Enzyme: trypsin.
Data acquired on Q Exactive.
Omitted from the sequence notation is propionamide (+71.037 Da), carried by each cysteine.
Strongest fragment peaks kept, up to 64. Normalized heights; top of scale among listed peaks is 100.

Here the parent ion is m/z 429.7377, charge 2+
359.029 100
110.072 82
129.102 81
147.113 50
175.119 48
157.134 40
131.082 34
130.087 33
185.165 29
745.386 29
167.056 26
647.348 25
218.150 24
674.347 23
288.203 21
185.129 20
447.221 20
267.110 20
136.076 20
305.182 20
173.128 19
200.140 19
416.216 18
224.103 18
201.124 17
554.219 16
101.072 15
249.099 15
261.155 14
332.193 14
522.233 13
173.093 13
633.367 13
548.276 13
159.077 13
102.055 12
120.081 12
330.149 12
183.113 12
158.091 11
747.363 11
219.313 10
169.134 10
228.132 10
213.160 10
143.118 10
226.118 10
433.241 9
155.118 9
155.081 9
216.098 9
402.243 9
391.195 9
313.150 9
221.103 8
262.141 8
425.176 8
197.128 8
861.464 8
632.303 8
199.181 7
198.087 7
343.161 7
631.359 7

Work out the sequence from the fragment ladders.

Given a precursor m/z of 429.7377 and a charge of 2+, the neutral mass equals 857.461 Da.

y series, read from the C-terminus, beginning at water plus a proton (19.018):
y1 147.113: +128.095 = K
y2 261.155: +114.042 = N
y3 332.193: +71.038 = A
y4 447.221: +115.028 = D
y6 674.347: +227.126 = a gap (could be A + R, or L/I + N, or Q + V, in either order)
y7 745.386: +71.039 = A
From the final y ion to the full peptide (MH+): 113.08 = L/I

From these steps alone: LA<227.126>DANK. Read L as L or I.

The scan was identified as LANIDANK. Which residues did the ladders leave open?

NI weighs 227.127, for the gap of 227.126.
Calculated mass 857.461 Da; observed 857.461 Da.

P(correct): 0.99
Fragment annotation: 129.102 y1-H2O+ | 130.087 y1-NH3+ | 147.113 y1+ | 157.134 a2+ | 185.129 b2+ | 261.155 y2+ | 332.193 y3+ | 447.221 y4+ | 674.347 y6+ | 745.386 y7+